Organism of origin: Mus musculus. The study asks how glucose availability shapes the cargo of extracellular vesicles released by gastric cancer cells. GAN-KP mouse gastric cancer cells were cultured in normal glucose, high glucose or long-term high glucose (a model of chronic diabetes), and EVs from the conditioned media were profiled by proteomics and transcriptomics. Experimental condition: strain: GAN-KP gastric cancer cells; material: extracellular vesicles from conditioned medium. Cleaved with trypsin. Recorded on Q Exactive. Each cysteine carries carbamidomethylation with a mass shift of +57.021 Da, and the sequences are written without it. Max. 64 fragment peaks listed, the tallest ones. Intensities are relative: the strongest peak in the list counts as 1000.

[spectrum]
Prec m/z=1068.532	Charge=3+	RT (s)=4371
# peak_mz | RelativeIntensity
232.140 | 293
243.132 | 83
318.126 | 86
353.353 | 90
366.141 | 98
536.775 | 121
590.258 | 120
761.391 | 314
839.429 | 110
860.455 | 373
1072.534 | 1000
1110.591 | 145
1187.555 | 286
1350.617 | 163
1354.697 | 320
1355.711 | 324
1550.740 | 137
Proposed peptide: VREDLPEGTIIMWLEAYDPDVGQSSQVR
Match confidence: 90%
Calculated mass: 3202.5605 Da; Bonds covered: 8 of 27; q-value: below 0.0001; Source protein: FAT atypical cadherin 1 (Fat1, A0A1L1SQU7); Residues: 937-964; Neutral mass: 3202.574 Da; Order not fixed by the main ion series: V1-E7, G8-I10, I11-M12, W13-A16, P19-D20, G22-R28
Fragment assignments: {"y10": 1072.534, "y8": 860.455, "b12+i": 1355.711, "b12": 1354.697, "y7": 761.391, "y11": 1187.555, "y12": 1350.617, "b10": 1110.591, "y10^2": 536.775, "b7": 839.429, "internal MW": 318.126, "internal LE": 243.132}